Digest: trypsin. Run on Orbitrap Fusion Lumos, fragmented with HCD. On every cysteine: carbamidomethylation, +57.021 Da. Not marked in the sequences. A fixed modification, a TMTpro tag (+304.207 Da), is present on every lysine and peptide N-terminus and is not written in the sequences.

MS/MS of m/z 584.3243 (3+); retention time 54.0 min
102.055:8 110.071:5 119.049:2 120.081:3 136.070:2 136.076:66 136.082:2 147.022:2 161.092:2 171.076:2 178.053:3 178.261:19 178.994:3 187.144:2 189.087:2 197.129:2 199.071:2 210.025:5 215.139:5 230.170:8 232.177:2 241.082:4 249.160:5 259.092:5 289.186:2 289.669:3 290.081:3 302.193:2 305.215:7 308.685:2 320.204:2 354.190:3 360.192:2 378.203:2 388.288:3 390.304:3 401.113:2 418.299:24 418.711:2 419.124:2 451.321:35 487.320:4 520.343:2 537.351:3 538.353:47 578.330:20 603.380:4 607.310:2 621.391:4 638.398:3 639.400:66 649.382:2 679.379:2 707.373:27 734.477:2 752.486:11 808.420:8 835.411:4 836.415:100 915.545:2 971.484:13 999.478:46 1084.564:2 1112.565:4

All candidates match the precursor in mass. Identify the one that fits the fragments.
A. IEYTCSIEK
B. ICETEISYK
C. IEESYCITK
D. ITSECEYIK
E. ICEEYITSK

(E)
The b and y ions that match come to 3 for A, 5 for B, 2 for C, 2 for D and 12 for E.

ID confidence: secure, 99%
Peak assignments: b(4) 836.415; y(3) 639.400; imm. Y 136.076; y(2) 538.353; b(5) 999.478; y(1) 451.321; b(3) 707.373; b(1) 418.299; b(2) 578.330; a(5) 971.484; y(4) 752.486; a(4) 808.420; imm. E 102.055; tag ion 305.215; int(EE) 259.092; int(IT) 215.139; int(EE-H2O) 241.082; y(3)-H2O 621.391; b(6) 1112.565; int(CE) 290.081; a(1) 390.304; int(CEE) 419.124; int(TS-CO) 161.092; int(IT-CO) 187.144; a(3) 679.379; int(CEE-H2O) 401.113; y(2)-H2O 520.343; y(3)++ 320.204; int(IT-H2O) 197.129; y(5) 915.545; int(TS-H2O) 171.076; int(YIT) 378.203; y(4)-H2O 734.477; int(TS) 189.087; int(YIT-H2O) 360.192; a(6) 1084.564